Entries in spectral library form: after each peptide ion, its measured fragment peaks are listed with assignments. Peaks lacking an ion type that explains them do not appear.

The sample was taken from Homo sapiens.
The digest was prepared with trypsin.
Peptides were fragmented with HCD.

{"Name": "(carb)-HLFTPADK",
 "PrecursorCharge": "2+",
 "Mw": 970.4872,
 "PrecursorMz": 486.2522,
 "Mz": [120.081, 129.102, 130.086, 141.102, 147.113, 153.077, 169.097, 181.072, 199.107, 233.165, 244.129, 261.160, 262.140, 284.124, 294.156, 333.177, 362.207, 385.171, 412.219, 430.229, 441.224, 477.736, 513.266, 531.276, 542.272, 660.333, 678.345, 791.430],
 "relInt": [37, 358, 235, 42, 390, 385, 39, 433, 35, 39, 72, 51, 408, 278, 219, 120, 36, 86, 99, 1000, 46, 83, 99, 333, 67, 65, 297, 212],
 "label": ["immonium F", "y1-H2O", "y1-NH3", "internal PA-CO", "y1", "a1", "internal PA", "b1", "internal TP", "internal LF-CO", "y2-H2O", "internal LF", "y2", "internal PAD", "b2", "y3", "internal LFT", "internal TPAD", "y4-H2O", "y4", "b3", "precursor-NH3^2", "y5-H2O", "y5", "b4", "y6-H2O", "y6", "y7"]}
Confidence: 0.99